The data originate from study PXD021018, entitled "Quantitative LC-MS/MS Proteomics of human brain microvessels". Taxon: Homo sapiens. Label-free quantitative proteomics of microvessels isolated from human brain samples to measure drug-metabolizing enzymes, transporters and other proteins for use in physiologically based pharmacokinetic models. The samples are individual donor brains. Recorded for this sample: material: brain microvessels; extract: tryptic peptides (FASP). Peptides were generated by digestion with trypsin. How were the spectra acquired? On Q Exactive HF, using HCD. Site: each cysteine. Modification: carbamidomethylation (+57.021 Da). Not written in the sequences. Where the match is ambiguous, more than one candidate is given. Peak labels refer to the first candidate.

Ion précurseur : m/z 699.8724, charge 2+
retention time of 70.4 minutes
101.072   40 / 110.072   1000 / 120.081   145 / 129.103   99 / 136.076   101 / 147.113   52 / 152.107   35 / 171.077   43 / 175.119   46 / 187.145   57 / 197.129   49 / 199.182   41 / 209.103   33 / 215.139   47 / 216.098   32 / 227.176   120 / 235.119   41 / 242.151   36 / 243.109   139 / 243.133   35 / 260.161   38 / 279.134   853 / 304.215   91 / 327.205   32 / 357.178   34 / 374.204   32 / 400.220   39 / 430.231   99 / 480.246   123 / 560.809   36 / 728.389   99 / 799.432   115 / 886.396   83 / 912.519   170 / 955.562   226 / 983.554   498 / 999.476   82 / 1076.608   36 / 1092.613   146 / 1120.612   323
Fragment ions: immonium H (110.072); immonium Y (136.076); IT-CO internal (187.145); IT-H2O internal (197.129); AH internal (209.103); IT internal (215.139); HP internal (235.119); y2 (279.134); b7++ (400.220); b10++ (560.809); b6 (728.389); b7 (799.432); b8 (912.519); a9 (955.562); b9 (983.554); a10 (1092.613); b10 (1120.612)
Proposed peptide: RITVEEALAHPY (prob. 0.65); or none of these (prob. 0.35)
Neutral mass: 1397.730 Da